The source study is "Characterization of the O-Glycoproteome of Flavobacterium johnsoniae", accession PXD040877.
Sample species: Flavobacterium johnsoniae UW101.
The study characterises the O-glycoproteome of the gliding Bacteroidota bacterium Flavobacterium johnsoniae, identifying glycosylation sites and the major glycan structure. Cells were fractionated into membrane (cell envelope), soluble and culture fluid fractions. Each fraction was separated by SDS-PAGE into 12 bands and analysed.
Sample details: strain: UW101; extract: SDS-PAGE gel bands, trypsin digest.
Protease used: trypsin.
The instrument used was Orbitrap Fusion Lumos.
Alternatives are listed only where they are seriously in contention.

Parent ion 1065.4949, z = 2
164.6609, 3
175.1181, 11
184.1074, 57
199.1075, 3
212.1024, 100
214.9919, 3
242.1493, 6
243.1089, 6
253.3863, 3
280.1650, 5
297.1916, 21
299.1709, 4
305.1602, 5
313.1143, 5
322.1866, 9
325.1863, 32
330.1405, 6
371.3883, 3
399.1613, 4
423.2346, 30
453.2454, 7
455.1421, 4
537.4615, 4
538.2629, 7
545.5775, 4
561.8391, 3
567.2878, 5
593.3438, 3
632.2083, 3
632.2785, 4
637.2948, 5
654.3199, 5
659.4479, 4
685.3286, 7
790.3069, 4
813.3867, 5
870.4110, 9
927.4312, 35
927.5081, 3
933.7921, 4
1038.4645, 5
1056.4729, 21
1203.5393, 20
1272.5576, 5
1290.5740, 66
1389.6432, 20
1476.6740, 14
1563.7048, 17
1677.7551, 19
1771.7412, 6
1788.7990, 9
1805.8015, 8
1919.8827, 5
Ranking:
#1 (+26.02)-NALQNSSVSFEGGQFDTFR (85%)
#2 something else (15%)
Mods: an acetaldehyde adduct on the N-terminus | Explained intensity: 86% | Bond coverage: 17 of 18 | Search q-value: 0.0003 | Source protein: TonB-dependent receptor (Fjoh_3901, A5FD15) | Position in protein: 222-240 | Observed mass: 2128.975 Da
Explained peaks:
164.6609, 3 = none
175.1181, 11 = y1
184.1074, 57 = a2
199.1075, 3 = none
212.1024, 100 = b2
214.9919, 3 = none
242.1493, 6 = LQ internal
243.1089, 6 = QN internal
253.3863, 3 = none
280.1650, 5 = none
297.1916, 21 = a3
299.1709, 4 = none
305.1602, 5 = y2-NH3
313.1143, 5 = none
322.1866, 9 = y2
325.1863, 32 = b3
330.1405, 6 = QNS internal
371.3883, 3 = none
399.1613, 4 = none
423.2346, 30 = y3
453.2454, 7 = b4
455.1421, 4 = none
537.4615, 4 = none
538.2629, 7 = y4
545.5775, 4 = none
561.8391, 3 = none
567.2878, 5 = b5
593.3438, 3 = none
632.2083, 3 = none
632.2785, 4 = none
637.2948, 5 = b6-NH3
654.3199, 5 = b6
659.4479, 4 = none
685.3286, 7 = y5
790.3069, 4 = none
813.3867, 5 = y6
870.4110, 9 = y7
927.4312, 35 = y8
927.5081, 3 = none
933.7921, 4 = none
1038.4645, 5 = y9-H2O
1056.4729, 21 = y9
1203.5393, 20 = y10
1272.5576, 5 = y11-H2O
1290.5740, 66 = y11
1389.6432, 20 = y12
1476.6740, 14 = y13
1563.7048, 17 = y14
1677.7551, 19 = y15
1771.7412, 6 = none
1788.7990, 9 = none
1805.8015, 8 = y16
1919.8827, 5 = none